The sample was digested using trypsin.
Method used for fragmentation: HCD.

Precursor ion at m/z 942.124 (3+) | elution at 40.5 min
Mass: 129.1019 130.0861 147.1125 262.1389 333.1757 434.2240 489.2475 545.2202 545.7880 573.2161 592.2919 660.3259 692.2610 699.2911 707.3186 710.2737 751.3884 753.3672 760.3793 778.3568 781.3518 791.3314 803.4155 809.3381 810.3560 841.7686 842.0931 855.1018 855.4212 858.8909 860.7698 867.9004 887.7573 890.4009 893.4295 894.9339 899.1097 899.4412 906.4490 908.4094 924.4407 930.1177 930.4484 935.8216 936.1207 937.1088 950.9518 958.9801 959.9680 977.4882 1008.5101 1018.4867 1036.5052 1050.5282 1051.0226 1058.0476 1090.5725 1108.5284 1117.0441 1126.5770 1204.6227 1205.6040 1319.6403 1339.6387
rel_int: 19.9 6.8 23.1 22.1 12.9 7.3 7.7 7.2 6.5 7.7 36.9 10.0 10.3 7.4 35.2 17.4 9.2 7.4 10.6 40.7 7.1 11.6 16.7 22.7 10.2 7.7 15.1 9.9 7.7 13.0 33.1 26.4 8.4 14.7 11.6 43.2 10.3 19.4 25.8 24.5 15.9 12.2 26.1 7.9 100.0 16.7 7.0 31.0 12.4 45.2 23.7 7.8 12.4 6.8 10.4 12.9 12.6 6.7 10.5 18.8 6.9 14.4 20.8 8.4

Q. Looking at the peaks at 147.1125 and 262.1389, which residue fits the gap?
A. The peaks are 115.0264 apart, matching aspartate (D) with residue mass 115.0269.

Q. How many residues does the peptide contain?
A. 28 residues.

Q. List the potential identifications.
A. EDGN[Deamidated]GVHVVKPGDTVNDIAKAN[Deamidated]GTTADK
Match confidence: fairly high

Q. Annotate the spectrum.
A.
147.1125,y1
262.1389,y2
333.1757,y3
434.2240,y4
592.2919,y6
707.3186,y7
778.3568,y8
906.4490,y9
977.4882,y10
489.2475,y10(2+)
1090.5725,y11
545.7880,y11(2+)
1205.6040,y12
1319.6403,y13
660.3259,y13(2+)
760.3793,y15(2+)
894.9339,y18(2+)
958.9801,y19(2+)
1008.5101,y20(2+)
1058.0476,y21(2+)
1126.5770,y22(2+)
1204.6227,y24(2+)
860.7698,y26(3+)
899.1097,y27(3+)
573.2161,b6
710.2737,b7
809.3381,b8
908.4094,b9
1036.5052,b10
753.3672,b15(2+)
867.9004,b17(2+)
924.4407,b18(2+)
959.9680,b19(2+)
1117.0441,b22(2+)
1339.6387,b27(2+)
129.1019,y1-H2O
130.0861,y1-NH3
692.2610,b7-H2O
791.3314,b8-H2O
890.4009,b9-H2O
1018.4867,b10-H2O
858.8909,b17-H2O(2+)
950.9518,b19-H2O(2+)
1050.5282,b21-H2O(2+)
1108.5284,b22-NH3(2+)
545.2202,a6
781.3518,a8
936.1207,precursor-H2O(3+)
899.4412,y27(3+) 13C
1051.0226,b21-H2O(2+) 13C